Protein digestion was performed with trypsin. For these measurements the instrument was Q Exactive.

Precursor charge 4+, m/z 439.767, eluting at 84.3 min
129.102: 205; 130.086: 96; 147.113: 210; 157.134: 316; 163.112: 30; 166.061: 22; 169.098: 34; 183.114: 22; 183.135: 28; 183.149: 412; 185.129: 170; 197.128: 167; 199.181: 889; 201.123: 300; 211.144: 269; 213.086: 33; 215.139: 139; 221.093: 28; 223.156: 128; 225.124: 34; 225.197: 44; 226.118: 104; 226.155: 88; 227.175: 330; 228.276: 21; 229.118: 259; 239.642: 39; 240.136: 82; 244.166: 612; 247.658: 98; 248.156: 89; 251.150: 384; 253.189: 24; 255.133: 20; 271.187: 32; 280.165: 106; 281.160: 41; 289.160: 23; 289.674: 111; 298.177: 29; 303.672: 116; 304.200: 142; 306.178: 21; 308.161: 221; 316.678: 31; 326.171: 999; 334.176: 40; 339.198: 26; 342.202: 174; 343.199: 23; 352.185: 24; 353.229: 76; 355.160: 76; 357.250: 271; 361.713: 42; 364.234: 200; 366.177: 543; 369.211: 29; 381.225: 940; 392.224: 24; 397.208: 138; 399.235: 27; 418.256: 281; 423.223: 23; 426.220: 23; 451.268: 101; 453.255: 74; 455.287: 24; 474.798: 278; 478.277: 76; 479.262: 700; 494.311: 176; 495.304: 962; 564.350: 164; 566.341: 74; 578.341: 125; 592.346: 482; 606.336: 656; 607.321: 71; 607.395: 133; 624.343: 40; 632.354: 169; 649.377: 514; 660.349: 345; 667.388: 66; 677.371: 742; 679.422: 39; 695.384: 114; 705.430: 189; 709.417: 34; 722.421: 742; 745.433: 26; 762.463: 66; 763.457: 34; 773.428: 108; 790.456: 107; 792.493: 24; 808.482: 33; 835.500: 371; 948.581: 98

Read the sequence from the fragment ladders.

Given a precursor m/z of 439.767 and a charge of 4+, the neutral mass equals 1755.039 Da.

y-ion series, C-terminus onward, starting at 19.018 (water plus a proton):
y1 147.113: +128.095 = K
y2 244.166: +97.053 = P
y3 357.250: +113.084 = L/I
y4 494.311: +137.061 = H
y5 607.395: +113.084 = L/I
y6 722.421: +115.026 = D
y7 835.500: +113.079 = L/I
y8 948.581: +113.081 = L/I
Spacing between the final y ion and MH+: 807.47 = an unassigned stretch

b fragments, read from the N-terminus, starting with one proton (1.007):
b(n) 399.235: +398.228 = an unassigned stretch
b(n) 624.343: +225.108 = a gap that fits P + Q (order open)
b(n) 695.384: +71.041 = A

The complement of y 948.581 lies 113.09 from b 695.384: L/I

Result: [398.228][225.108]ALLLDLHLPK, incomplete where a mass is shown. Each L may be isoleucine.

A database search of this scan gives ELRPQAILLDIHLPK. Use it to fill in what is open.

The gap of 398.228 is ELR, calculated 398.228.
The gap of 225.108 is PQ, calculated 225.111.
Its calculated mass is 1755.041 Da, and the precursor gives 1755.039.

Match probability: 99%
Ion assignments: 147.11 y1; 244.17 y2; 357.25 y3; 494.31 y4; 247.66 y4++; 607.40 y5; 304.20 y5++; 722.42 y6; 361.71 y6++; 835.50 y7; 418.26 y7++; 948.58 y8; 474.80 y8++; 399.24 b3; 624.34 b5; 695.38 b6; 129.10 y1-H2O; 130.09 y1-NH3; 226.16 y2-H2O; 225.12 b2-H2O; 381.23 b3-H2O; 478.28 b4-H2O; 479.26 b4-NH3; 239.64 b4-H2O++; 240.14 b4-NH3++; 606.34 b5-H2O; 607.32 b5-NH3; 303.67 b5-H2O++; 677.37 b6-H2O; 790.46 b7-H2O; 215.14 a2; 667.39 a6; 157.13 internal AI-CO; 183.15 internal LP-CO; 185.13 internal AI; 199.18 internal IL-CO; 201.12 internal LD-CO; 211.14 internal LP; 223.16 internal IH-CO; 226.12 internal PQ; 227.18 internal IL; 229.12 internal LD; 251.15 internal IH; 342.20 internal LLD; 364.23 internal IHL; 366.18 internal DIH; 453.26 internal RPQA; 455.29 internal ILLD; 495.30 internal LRPQ